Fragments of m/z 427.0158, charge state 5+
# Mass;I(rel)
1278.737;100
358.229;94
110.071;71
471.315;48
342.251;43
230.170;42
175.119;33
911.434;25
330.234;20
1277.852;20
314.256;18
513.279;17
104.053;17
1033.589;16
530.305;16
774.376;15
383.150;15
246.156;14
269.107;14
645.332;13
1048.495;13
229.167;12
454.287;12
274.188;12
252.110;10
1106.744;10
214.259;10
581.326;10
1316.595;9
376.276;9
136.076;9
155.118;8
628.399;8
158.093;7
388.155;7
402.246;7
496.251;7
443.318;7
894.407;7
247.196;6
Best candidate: (tmt)-QLVMNHMHHEDQQVR (99%)
Share of listed intensity explained: 64%
Cleavages seen: 11 of 14
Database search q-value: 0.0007
Measured neutral mass: 2130.043 Da
Order taken from the database: V3-N5, H6-M7
Peak labels: M immonium at 104.053, H immonium at 110.071, y1-NH3 at 158.093, y1 at 175.119, whole tag at 230.170, NH internal at 252.110, HM internal at 269.107, y2 at 274.188, a1 at 330.234, b1 at 358.229, MNH internal at 383.150, y3 at 402.246, a2 at 443.318, b2-NH3 at 454.287, b2 at 471.315, b10³⁺ at 496.251, y4-NH3 at 513.279, y4 at 530.305, y5 at 645.332, y6 at 774.376, y7-NH3 at 894.407, y7 at 911.434, y8 at 1048.495, y10 at 1316.595

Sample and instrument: The sample comes from Homo sapiens. Recorded for this sample: material: esophageal biopsy; multiplexed: Barrett's esophagus, paired adjacent normal and non-Barrett's control biopsies. Proteins were proteolysed with trypsin. Spectra were acquired on Q Exactive HF-X. The peak lists were processed by MaxQuant, which moves fragments of known charge to their 1+ m/z.